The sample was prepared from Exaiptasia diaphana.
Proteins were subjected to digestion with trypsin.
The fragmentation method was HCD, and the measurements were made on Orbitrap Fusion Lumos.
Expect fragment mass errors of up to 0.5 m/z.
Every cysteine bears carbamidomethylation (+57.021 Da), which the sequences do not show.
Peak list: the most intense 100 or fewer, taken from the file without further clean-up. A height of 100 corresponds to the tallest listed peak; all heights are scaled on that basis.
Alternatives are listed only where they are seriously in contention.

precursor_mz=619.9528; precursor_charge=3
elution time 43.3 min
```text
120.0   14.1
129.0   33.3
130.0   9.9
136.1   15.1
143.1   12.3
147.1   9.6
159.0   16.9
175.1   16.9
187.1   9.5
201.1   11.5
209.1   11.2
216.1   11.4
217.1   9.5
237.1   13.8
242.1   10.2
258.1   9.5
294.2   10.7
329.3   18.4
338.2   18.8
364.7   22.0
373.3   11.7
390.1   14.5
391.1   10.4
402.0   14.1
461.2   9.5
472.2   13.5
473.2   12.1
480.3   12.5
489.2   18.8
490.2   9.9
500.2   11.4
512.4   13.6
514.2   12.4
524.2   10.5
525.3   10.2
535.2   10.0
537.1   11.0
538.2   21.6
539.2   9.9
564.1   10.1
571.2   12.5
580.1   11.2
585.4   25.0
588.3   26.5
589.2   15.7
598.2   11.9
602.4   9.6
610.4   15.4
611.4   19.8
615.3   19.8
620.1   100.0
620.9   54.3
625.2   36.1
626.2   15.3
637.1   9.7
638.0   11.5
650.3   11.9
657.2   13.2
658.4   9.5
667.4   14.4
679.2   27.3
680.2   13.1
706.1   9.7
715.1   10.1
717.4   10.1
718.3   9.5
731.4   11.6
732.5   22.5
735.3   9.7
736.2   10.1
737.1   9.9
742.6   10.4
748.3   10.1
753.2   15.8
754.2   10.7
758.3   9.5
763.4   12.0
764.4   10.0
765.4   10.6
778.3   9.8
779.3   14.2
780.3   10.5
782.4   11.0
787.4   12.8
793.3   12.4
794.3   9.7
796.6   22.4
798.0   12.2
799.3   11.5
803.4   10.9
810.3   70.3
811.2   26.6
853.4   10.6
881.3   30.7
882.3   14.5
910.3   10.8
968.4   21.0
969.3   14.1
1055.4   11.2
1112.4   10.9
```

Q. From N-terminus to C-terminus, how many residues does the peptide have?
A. The peptide has 19 residues.

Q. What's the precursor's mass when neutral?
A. The calculation (m/z − 1.00728) × 3 returns 1856.837 Da.

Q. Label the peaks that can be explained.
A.
175.1	y1 +R
391.1	y3 +SE
538.2	y4 +F
625.2	y5 +S
753.2	y6 +Q
810.3	y7 +G
881.3	y8 +A
968.4	y9 +S
1055.4	y10 +S
1112.4	y11 +G
390.1	b4
588.3	b6 +VV
803.4	b9 +SAG
793.3	y7-NH3
657.2	b7-H2O
489.2	b5 or b11(2+)
735.3	y6-H2O or y15(2+)
120.0	immonium F
539.2	y4 isotope
626.2	y5 isotope
811.2	y7 isotope
882.3	y8 isotope
969.3	y9 isotope

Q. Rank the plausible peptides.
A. M(ox)GNAVVSAGSSAGQSFSER 99%